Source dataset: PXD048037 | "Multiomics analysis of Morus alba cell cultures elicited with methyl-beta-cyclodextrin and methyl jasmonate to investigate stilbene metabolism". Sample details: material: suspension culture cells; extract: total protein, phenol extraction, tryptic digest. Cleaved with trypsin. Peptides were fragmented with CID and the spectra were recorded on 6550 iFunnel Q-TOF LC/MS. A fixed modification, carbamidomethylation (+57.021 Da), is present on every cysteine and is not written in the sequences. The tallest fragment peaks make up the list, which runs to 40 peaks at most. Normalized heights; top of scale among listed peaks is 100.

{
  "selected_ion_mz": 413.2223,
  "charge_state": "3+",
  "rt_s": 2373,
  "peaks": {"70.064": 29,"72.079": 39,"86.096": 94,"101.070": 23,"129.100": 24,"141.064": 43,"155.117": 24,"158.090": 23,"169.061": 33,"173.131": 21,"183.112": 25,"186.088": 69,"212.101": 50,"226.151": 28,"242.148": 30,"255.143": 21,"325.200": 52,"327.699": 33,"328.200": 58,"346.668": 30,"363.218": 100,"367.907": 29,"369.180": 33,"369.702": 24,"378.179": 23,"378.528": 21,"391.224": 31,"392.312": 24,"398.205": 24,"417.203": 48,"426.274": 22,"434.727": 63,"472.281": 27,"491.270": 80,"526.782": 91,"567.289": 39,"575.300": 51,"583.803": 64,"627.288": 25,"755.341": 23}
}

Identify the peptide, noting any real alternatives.
ANALIQHEWR
Probability correct: 0.99

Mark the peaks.
86.096: imm(L/I), 101.070: imm(Q), 158.090: a2, 169.061: b2-NH3, 186.088: b2, 242.148: int IQ, 369.180: y5-H2O²⁺, 378.179: y5²⁺, 434.727: y6²⁺, 491.270: y7²⁺, 526.782: y8²⁺, 575.300: y9-NH3²⁺, 583.803: y9²⁺, 627.288: y4, 755.341: y5